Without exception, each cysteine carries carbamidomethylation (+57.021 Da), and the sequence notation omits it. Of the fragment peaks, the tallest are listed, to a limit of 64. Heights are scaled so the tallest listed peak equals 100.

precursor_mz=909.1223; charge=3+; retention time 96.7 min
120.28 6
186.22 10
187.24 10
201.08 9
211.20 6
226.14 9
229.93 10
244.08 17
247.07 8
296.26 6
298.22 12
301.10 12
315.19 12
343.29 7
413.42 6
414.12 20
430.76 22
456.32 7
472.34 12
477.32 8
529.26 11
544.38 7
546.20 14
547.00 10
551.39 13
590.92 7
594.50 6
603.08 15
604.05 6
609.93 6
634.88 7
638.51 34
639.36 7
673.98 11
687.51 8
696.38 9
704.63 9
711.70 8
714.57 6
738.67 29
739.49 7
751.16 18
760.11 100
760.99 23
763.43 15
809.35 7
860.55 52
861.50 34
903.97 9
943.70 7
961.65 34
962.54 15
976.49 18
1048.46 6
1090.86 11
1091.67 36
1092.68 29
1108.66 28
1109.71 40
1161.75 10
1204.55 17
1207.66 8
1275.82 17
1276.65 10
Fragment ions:
763.43	y7
860.55	y8 +P
430.76	y8(2+)
961.65	y9 +T
1108.66	y10 +F
1207.66	y11 +V
301.10	b2 +[Carbamyl]-WA
414.12	b3 +I
551.39	b4 +H
976.49	b8
1091.67	b9 +D
603.08	b10(2+) +L
1275.82	b11 +A
638.51	b11(2+)
760.11	b13(2+) +NE
943.70	y9-H2O
751.16	b13-H2O(2+)
1204.55	b10 or y22-H2O(2+)
120.28	imm F
861.50	y8 M+1
962.54	y9 M+1
1092.68	b9 M+1
1276.65	b11 M+1
Proposed sequence: [Carbamyl]-WAIHPSQIDLANEVFTPSEAEVTK
Est. probability: 80%
Next best: another sequence or form - 20%

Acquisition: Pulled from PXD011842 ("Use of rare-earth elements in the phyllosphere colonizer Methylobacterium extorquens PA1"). This one is from Methylorubrum extorquens PA1. Sample details: strain: PA1; material: bacterial cells. Peptides were produced with trypsin as the protease. Instrument = Orbitrap Fusion; fragmentation = HCD. Fragments were measured at unit resolution, so match them within 0.5 m/z.